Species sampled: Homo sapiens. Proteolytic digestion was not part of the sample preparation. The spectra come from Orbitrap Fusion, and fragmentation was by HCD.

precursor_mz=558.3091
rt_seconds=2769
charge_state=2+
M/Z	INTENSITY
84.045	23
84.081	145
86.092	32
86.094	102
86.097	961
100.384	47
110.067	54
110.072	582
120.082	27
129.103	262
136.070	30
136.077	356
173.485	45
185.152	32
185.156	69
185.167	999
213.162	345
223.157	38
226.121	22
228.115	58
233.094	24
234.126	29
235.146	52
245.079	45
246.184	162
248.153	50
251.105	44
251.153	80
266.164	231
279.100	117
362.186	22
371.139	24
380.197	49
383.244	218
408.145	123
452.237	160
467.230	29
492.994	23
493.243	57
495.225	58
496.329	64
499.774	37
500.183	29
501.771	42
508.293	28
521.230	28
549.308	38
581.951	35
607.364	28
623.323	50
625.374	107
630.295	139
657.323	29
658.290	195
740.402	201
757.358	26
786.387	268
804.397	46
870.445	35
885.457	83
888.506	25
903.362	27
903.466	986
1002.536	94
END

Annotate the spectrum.
246.184 = y2; 383.244 = y3; 496.329 = y4; 625.374 = y5; 740.402 = y6; 903.466 = y7; 452.237 = y7(2+); 1002.536 = y8; 501.771 = y8(2+); 213.162 = b2; 870.445 = b7; 499.774 = b8(2+); 607.364 = y5-H2O; 885.457 = y7-H2O; 185.167 = a2; 549.308 = parent-H2O(2+); 223.157 = int LH-CO; 245.079 = int DE; 251.105 = int YD-CO; 251.153 = int LH; 266.164 = int HK; 279.100 = int YD; 362.186 = int ELH-H2O; 380.197 = int ELH; 408.145 = int YDE; 495.225 = int DELH; 508.293 = int ELHK; 521.230 = int YDEL; 84.045 = E-H2O immonium; 84.081 = K-NH3 immonium; 86.097 = L/I immonium; 110.072 = H immonium; 136.077 = Y immonium

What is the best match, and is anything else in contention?
1. LVYDELHKV - 0.99

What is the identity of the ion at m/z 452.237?
m/z 452.237 represents y7(2+), namely the last 7 residues (YDELHKV), charge 2+.

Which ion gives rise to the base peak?
The annotation at m/z 185.167 is a2, which stands for the first 2 residues (LV), charge 1+, minus CO.